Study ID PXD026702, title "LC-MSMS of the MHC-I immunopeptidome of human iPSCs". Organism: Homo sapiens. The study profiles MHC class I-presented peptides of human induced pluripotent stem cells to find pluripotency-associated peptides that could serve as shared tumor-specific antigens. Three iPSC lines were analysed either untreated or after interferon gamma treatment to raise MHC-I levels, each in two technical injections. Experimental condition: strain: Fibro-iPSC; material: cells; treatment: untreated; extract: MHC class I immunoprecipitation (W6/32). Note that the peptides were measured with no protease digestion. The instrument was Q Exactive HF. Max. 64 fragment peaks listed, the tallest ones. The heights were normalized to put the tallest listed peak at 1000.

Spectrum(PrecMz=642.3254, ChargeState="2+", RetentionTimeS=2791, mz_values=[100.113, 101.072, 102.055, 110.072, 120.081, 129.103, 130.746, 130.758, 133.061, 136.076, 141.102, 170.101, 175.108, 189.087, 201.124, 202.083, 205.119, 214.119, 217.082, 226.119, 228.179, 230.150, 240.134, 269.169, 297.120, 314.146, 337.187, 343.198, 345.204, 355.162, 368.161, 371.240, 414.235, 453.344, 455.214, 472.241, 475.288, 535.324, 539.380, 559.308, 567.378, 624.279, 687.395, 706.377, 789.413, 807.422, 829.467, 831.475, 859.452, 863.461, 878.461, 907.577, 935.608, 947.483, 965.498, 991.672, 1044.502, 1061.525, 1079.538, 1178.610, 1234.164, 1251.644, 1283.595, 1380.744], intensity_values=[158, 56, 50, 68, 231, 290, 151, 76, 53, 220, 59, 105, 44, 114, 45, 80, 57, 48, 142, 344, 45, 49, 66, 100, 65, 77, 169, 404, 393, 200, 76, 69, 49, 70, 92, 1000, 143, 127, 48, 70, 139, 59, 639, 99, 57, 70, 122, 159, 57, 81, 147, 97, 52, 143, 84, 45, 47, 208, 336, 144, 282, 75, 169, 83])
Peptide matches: {"SETKIFTASNVS": "firm"}
Calculated monoisotopic mass: 1282.6405 Da
Mass error: -3.3 ppm
Share of listed intensity explained: 21%
Bond coverage: 8 of 11
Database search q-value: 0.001
From protein: Ubiquitin-associated protein 2-like (UBAP2L, Q14157)
Location: 254-265
Species: Homo sapiens
Labelled peaks: 205.119 is y2 | 217.082 is b2 | 559.308 is b5 | 706.377 is b6 | 807.422 is b7 | 878.461 is b8 | 965.498 is b9 | 1079.538 is b10 | 1178.610 is b11 | 789.413 is b7-H2O | 947.483 is b9-H2O | 1061.525 is b10-H2O | 189.087 is a2 | 102.055 is Imm-E | 120.081 is Imm-F